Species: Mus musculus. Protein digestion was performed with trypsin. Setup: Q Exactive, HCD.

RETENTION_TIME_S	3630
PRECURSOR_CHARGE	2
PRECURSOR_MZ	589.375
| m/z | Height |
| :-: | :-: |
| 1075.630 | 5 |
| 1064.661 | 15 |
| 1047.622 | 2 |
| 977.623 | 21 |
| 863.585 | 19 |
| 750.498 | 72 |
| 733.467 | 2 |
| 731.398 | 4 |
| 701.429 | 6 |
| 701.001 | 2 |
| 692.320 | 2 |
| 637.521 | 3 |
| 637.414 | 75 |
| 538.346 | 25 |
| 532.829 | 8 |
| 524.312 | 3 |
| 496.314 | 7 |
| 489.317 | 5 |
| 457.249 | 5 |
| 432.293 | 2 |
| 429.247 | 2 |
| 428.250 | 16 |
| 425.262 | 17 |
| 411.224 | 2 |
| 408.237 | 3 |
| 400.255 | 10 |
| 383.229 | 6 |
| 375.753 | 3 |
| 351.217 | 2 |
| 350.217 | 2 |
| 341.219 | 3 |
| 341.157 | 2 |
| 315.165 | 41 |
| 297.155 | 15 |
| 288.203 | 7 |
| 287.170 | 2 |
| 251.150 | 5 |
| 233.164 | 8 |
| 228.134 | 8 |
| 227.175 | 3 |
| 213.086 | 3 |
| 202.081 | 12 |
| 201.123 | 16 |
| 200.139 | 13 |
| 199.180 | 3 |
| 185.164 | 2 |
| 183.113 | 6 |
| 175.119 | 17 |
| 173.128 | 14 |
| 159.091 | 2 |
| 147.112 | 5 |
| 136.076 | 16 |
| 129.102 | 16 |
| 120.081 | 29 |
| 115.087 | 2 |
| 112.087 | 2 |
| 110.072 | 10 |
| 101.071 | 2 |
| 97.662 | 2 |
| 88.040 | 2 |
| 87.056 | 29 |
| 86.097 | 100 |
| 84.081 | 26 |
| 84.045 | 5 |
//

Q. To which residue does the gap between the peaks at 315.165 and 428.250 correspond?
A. Here the gap is 113.085, a match for leucine or isoleucine (L/I) with its residue mass of 113.084.

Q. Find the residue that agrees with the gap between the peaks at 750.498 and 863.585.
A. The difference is 113.087, which corresponds to leucine or isoleucine (L/I), residue mass 113.084.

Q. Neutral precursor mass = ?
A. The value is 1176.735 Da, the product of (m/z − 1.00728) and 2.

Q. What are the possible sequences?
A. ISNLIVLHLR (secure)

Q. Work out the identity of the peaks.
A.
175.119	y1
288.203	y2
425.262	y3
538.346	y4
637.414	y5
750.498	y6
375.753	y6^2
863.585	y7
432.293	y7^2
977.623	y8
489.317	y8^2
1064.661	y9
532.829	y9^2
201.123	b2
315.165	b3
428.250	b4
408.237	y3-NH3
733.467	y6-NH3
1047.622	y9-NH3
183.113	b2-H2O
297.155	b3-H2O
411.224	b4-NH3
524.312	b5-NH3
173.128	a2
287.170	a3
400.255	a4
199.180	internal LI-CO
200.139	internal NL-CO
202.081	internal SN
227.175	internal LI
228.134	internal NL
251.150	internal LH
341.219	internal NLI
350.217	internal VLH
86.097	imm L/I
87.056	imm N
110.072	imm H
112.087	imm R-NH3

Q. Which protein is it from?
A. DNA replication licensing factor MCM6 (Mcm6, P97311), residues 723 to 732.

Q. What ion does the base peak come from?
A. Ion imm L/I is the peak at m/z 86.097: the immonium ion of leucine or isoleucine.

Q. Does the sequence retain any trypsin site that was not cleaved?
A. There are none.

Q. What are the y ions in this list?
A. y1, y2, y3, y4, y5, y6, y7, y8 and y9.